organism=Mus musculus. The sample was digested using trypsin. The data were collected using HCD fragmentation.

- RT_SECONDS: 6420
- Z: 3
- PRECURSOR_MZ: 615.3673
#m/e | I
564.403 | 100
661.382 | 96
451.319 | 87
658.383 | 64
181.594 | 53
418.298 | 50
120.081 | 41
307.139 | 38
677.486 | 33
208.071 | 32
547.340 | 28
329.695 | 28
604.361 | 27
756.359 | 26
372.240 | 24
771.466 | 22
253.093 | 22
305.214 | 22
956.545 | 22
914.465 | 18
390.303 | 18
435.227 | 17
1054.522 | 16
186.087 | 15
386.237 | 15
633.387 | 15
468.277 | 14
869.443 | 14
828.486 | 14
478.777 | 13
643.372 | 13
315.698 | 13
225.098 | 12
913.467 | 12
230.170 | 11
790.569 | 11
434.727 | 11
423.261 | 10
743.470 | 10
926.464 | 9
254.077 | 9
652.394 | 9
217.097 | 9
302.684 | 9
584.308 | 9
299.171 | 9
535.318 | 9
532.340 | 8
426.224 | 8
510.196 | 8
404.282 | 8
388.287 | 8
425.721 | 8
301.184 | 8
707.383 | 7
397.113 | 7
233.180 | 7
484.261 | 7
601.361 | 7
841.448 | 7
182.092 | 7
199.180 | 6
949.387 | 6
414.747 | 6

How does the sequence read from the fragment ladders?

A precursor at m/z 615.3673 with charge 3+ means a neutral mass of 1843.080 Da.

The y ions, taken from the C-terminus, build up from water plus a proton (19.018):
y1 451.319: +432.301 = K(+304.21)
y2 564.403: +113.084 = L/I
y3 677.486: +113.083 = L/I
y4 790.569: +113.083 = L/I
Last y ion to MH+: 1053.52 = an unassigned stretch

b series, N-terminal end first, starting from the mass of a proton (1.007):
b1 418.298: +417.291 = L/I with the terminal +304.21
b2 532.340: +114.042 = N
b 756.359: +224.019 = an unassigned stretch
b 869.443: +113.084 = L/I
b 926.464: +57.021 = G
b 1054.522: +128.058 = Q

Reading, N- to C-terminus: (tmtpro)-LN(224.019 Da)LGQLLLK(tmtpro) (unresolved stretches are given as masses). Each L may be isoleucine.

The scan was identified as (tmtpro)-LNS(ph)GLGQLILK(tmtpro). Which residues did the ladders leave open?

224.019 = S(ph)G (calculated 224.020)
Calculated mass 1843.083 Da; observed 1843.080 Da.

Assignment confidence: 99%
Ion assignments:
int(LGQ) 299.171
whole tag 305.214
a1+ 390.303
b1+ 418.298
y1+ 451.319
b2+ 532.340
y2+ 564.403
b3-H3PO4+ 601.361
b4-H3PO4+ 658.383
y3+ 677.486
b4+ 756.359
b5-H3PO4+ 771.466
y4+ 790.569
b6-H3PO4+ 828.486
a5+ 841.448
b5+ 869.443
b6+ 926.464
b7-H3PO4+ 956.545
b7+ 1054.522